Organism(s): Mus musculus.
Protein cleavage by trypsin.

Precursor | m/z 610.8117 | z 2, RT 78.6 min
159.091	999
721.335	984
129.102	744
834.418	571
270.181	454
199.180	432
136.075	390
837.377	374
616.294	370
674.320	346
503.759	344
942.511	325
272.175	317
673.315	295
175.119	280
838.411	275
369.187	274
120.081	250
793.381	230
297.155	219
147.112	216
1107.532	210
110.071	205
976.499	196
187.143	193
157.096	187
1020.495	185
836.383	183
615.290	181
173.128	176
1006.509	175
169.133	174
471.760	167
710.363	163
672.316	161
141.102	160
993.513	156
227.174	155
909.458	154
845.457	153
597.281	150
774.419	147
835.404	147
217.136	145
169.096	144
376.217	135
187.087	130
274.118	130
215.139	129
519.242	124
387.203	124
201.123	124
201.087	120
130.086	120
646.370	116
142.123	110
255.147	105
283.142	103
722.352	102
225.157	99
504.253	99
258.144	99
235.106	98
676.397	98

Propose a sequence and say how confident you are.
#1 LSWISEETQK | 99%

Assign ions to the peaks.
y1 147.112 | y3 376.217 | y6 721.335 | y7 834.418 | y8 1020.495 | y9 1107.532 | b2 201.123 | b3 387.203 | y1-H2O 129.102 | y1-NH3 130.086 | y2-NH3 258.144 | y5-H2O 616.294 | b3-H2O 369.187 | a2 173.128 | imm(W) 159.091
Looks chimeric with: LTPAQLQFM(ox)R [z=2] - y1 175.119 | b2 215.139 | y4 597.281 | y5 710.363 | y7 909.458 | y8 1006.509